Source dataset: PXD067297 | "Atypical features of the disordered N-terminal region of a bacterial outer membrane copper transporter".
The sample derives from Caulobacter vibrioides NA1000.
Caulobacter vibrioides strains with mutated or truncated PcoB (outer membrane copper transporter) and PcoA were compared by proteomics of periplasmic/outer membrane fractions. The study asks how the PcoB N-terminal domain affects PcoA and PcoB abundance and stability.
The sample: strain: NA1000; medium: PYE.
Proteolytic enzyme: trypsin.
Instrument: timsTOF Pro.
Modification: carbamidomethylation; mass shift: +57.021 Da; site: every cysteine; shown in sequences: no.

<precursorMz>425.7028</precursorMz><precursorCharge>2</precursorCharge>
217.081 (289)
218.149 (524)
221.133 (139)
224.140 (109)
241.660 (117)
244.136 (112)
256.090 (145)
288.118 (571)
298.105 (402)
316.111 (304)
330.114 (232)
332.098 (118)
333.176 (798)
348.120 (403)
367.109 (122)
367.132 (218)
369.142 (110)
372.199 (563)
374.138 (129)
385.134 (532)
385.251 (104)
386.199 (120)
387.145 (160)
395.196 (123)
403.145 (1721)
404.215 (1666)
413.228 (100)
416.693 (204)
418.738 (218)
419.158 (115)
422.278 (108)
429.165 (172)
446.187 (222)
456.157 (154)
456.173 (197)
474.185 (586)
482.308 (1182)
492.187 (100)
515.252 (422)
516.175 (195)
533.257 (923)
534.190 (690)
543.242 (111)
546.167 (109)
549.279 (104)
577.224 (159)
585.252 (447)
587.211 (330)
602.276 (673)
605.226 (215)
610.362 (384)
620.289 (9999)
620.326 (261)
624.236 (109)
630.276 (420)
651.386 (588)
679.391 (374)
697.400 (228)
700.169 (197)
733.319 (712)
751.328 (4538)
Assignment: VMSEADAK 99%
Mods: none; Chemical formula: C34H59N9O14S; Calculated mass: 849.3902 Da; Backbone bonds with an ion: 6 of 7; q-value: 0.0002; From protein: Large ribosomal subunit protein bL35 (rpmI, B8H309); Protein's organism: Caulobacter vibrioides
Interpreted peaks:
* 217.081 = int. SE
* 218.149 = y2
* 288.118 = int. SEA
* 298.105 = int. EAD-H2O
* 316.111 = int. EAD
* 330.114 = int. MSE-H2O
* 333.176 = y3
* 348.120 = int. MSE
* 386.199 = y4-H2O
* 403.145 = int. SEAD
* 404.215 = y4
* 416.693 = precursor-H2O²⁺
* 419.158 = int. MSEA
* 533.257 = y5
* 602.276 = y6-H2O
* 620.289 = y6
* 733.319 = y7-H2O
* 751.328 = y7